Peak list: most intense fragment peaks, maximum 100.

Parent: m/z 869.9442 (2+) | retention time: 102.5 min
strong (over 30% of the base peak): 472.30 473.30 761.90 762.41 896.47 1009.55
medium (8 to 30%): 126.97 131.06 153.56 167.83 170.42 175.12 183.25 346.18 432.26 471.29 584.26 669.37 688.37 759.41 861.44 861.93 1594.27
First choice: TDGQSLQLHATQIGNR - 99%
Formula: C71H119N25O26; Mass error: -1.1 ppm; Share of listed intensity explained: 46%; Bond coverage: 8 of 15; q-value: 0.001; Measured neutral mass: 1737.874 Da; Residues whose order the peaks leave open: T1-D2, G3-Q4, S5-Q7, T11-I13, G14-N15
What each peak is: 175.12 -> y(1); 346.18 -> y(3); 584.26 -> b(6)-H2O; 669.37 -> y(12) 2+; 688.37 -> y(6); 759.41 -> y(7); 761.90 -> y(14) 2+; 861.44 -> precursor-NH3 2+; 896.47 -> y(8); 1009.55 -> y(9)

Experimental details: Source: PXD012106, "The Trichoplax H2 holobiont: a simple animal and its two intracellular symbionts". Sample origin: Trichoplax sp. H2. Sample conditions: material: whole animals. The digest was prepared with trypsin. Peptides were fragmented with HCD and the spectra were recorded on Q Exactive.